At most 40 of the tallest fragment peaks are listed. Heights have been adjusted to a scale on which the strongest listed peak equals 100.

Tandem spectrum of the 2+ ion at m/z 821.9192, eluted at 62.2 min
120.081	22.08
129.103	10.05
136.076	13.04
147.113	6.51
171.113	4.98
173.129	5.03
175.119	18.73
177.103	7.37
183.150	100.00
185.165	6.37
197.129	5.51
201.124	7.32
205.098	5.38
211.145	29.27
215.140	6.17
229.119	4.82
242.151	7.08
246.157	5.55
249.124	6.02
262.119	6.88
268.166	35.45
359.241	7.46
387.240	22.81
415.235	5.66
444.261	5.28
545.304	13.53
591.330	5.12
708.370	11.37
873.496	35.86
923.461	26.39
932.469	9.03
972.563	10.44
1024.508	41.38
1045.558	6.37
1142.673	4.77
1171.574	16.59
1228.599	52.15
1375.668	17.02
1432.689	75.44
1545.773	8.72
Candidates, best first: {"PIGFGFTTNYGEIAR": "99%"}
Theoretical neutral mass: 1641.8151 Da; Precursor mass error: +5.3 ppm; Matched intensity: 80%; Bonds covered: 12 of 14; Peptide ends: one end was not made by the enzyme; Residues the ladder does not order: T8-N9, G11-E12
Peak identities: 120.081 [F immonium], 136.076 [Y immonium], 171.113 [int IG], 175.119 [y1], 177.103 [int GF-CO], 183.150 [a2], 205.098 [int GF], 211.145 [b2], 246.157 [y2], 249.124 [int FT], 262.119 [int GFG], 268.166 [b3], 359.241 [y3], 387.240 [a4], 415.235 [b4], 545.304 [y5], 708.370 [y6], 923.461 [y8], 1024.508 [y9], 1171.574 [y10], 1228.599 [y11], 1375.668 [y12], 1432.689 [y13], 1545.773 [y14]

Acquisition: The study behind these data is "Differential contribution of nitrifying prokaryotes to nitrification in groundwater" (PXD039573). Enzyme used for proteolysis: trypsin. Setup: Q Exactive HF, HCD.